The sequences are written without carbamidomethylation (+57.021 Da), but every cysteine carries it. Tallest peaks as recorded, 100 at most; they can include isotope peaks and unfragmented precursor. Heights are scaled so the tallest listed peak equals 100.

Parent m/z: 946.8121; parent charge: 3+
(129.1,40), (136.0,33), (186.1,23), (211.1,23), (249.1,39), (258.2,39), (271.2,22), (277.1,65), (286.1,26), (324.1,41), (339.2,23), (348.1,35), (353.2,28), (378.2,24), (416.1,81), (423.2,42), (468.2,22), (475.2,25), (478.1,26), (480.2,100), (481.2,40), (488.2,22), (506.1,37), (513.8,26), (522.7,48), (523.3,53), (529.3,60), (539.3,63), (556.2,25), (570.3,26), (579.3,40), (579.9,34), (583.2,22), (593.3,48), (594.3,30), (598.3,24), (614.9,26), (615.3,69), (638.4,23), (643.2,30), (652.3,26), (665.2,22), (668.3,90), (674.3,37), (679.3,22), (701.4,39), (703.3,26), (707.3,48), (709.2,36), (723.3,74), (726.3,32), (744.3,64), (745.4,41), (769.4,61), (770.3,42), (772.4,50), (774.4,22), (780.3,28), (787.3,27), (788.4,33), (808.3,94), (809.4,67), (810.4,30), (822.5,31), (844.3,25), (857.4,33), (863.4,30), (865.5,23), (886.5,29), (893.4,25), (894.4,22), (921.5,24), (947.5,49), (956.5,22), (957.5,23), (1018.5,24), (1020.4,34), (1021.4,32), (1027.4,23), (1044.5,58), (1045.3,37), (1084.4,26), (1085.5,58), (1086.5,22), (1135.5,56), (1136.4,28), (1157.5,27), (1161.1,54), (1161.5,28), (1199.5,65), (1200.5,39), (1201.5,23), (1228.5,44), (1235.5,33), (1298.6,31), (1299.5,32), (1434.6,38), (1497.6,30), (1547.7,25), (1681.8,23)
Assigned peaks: y4 at 480.2; y7 at 808.3; y10 at 1199.5; b2 at 277.1; b8-H2O at 769.4; b11 at 1044.5; y6 at 707.3; y5 at 593.3; b13 at 1228.5; y3 at 423.2; y4 iso1 at 481.2; y10 iso1 at 1200.5; a2 at 249.1; b5 at 506.1; b7 at 674.3; b11 iso1 at 1045.3; b3 at 348.1; immonium Y at 136.0; b16-H2O++ at 726.3; y11 at 1298.6; y14 at 1497.6; b8 at 787.3; b12 at 1157.5; y9 at 1084.4; b13++ at 614.9; b9 at 844.3; y8 at 921.5; y16 at 1681.8; b5-H2O at 488.2
Putative peptide: FEAGTPAIGEAIALGAAVDYLTNIGM[+15.9949]EK, 99%
Calculated monoisotopic mass: 2837.4157 Da
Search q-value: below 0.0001
Protein's organism: Trichodesmium erythraeum
Neutral mass: 2837.414 Da
Order taken from the database: F1-E2, G4-T5, P6-A7, E10-A11, G15-A17, M26-K28

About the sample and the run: Sample species: Trichodesmium erythraeum IMS101. Sample details: strain: IMS101. Proteolytic enzyme: trypsin. The mass spectrometer used for acquisition was Orbitrap Fusion. Fragment m/z values are accurate only to about 0.5.